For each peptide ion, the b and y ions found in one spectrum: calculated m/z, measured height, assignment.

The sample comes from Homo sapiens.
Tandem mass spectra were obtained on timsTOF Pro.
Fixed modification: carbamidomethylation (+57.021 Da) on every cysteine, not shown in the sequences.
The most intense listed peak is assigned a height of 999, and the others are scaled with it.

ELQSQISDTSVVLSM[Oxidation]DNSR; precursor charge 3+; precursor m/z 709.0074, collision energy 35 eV
376.194 351 y3
562.274 457 y10^2+
586.283 407 b5
612.798 427 y11^2+
638.256 216 y5
699.367 447 b6
725.288 999 y6
838.372 321 y7
901.426 45 b8
937.441 90 y8
1002.474 367 b9
1036.509 115 y9
1089.506 166 b10
1188.574 351 b11
1224.589 201 y11

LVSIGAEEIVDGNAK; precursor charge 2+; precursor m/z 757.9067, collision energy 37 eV
213.160 309 b2
218.150 258 y2
300.192 668 b3
332.193 129 y3
389.214 449 y4
413.276 91 b4
470.297 312 b5
504.241 625 y5
541.334 142 b6
603.310 910 y6
670.377 147 b7
716.394 347 y7
799.420 249 b8
845.436 530 y8
912.504 174 b9
974.479 607 y9
1011.572 160 b10
1045.516 340 y10
1102.537 999 y11
1126.599 187 b11
1215.622 118 y12
1302.654 576 y13
1401.722 109 y14

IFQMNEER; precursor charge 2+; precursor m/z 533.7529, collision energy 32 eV
304.162 372 y2
389.218 828 b3
433.204 620 y3
547.247 567 y4
678.288 999 y5
806.346 414 y6
953.415 633 y7

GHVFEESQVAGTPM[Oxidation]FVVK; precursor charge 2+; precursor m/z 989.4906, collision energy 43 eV
294.156 934 b3
570.267 434 b5
699.310 442 b6
736.406 794 y6
786.342 999 b7
894.475 704 y8
914.400 688 b8
965.512 385 y9
1013.469 237 b9
1084.506 164 b10
1141.527 475 b11
1242.575 279 b12
1408.714 197 y13
1537.757 459 y14

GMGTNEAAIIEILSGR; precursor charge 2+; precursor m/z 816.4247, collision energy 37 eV
232.140 820 y2
347.138 658 b4
432.257 999 y4
545.341 723 y5
590.224 641 b6
661.261 666 b7
674.383 707 y6
732.298 447 b8
787.467 934 y7
845.382 276 b9
900.551 796 y8
958.466 463 b10
971.588 934 y9
1042.625 650 y10
1087.509 699 b11
1171.668 374 y11
1285.711 528 y12

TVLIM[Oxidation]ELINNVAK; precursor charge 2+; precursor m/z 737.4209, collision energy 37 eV
201.123 842 b2
314.207 999 b3
545.304 814 y5
574.327 870 b5
658.388 740 y6
703.370 851 b6
771.472 823 y7
816.454 684 b7
900.515 777 y8
1043.581 601 b9
1047.550 925 y9
1160.634 305 y10
1273.718 731 y11

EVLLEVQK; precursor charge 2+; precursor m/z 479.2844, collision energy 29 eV
275.171 500 y2
342.202 304 b3
374.240 412 y3
503.282 479 y4
616.366 443 y5
729.451 999 y6